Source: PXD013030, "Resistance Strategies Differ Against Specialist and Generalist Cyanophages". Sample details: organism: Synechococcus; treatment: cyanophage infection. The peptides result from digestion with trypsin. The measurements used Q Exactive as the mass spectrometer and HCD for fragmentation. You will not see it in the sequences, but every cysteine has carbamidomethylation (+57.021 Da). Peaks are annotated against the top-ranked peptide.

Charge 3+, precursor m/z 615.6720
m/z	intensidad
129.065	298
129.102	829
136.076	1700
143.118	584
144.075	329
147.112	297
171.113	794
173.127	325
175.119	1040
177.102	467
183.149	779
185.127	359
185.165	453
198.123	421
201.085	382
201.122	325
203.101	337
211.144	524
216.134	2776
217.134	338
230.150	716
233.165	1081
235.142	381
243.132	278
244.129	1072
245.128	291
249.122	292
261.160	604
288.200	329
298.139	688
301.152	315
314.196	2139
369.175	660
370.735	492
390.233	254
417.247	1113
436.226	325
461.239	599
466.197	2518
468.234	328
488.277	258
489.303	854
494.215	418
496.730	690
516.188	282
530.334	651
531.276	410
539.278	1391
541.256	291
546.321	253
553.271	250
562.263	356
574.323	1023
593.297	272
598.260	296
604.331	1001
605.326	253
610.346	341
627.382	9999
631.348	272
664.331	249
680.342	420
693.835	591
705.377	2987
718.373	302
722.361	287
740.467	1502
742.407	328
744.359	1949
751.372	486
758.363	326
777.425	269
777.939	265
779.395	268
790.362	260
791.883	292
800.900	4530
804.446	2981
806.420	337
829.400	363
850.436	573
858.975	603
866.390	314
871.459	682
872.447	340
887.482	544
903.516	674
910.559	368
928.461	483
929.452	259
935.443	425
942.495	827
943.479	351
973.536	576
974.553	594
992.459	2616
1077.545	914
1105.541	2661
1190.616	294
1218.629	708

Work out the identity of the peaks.
| m/z | ion |
|---|---|
| 175.12 | y1 |
| 417.25 | y3 |
| 530.33 | y4 |
| 627.38 | y5 |
| 314.20 | y5 2+ |
| 740.47 | y6 |
| 370.74 | y6 2+ |
| 910.56 | y8 |
| 858.98 | y14 2+ |
| 887.48 | y15 2+ |
| 129.07 | b2 |
| 562.26 | b5 |
| 935.44 | b8 |
| 992.46 | b9 |
| 496.73 | b9 2+ |
| 1105.54 | b10 |
| 553.27 | b10 2+ |
| 1218.63 | b11 |
| 610.35 | y5-NH3 |
| 1077.55 | a10 |
| 136.08 | imm. Y |

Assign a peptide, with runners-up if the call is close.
{"AGYNRPFEGILPILER": "firm, 99%"}

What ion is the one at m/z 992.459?
Identity of m/z 992.459: b9 - the first 9 residues (AGYNRPFEG), charge 1+.

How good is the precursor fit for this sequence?
Compared with the calculated m/z (615.6721), the error amounts to -0.2 ppm.

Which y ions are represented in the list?
y1, y3, y4, y5, y6, y8, y14 and y15.

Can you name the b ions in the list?
b2, b5, b8, b9, b10 and b11.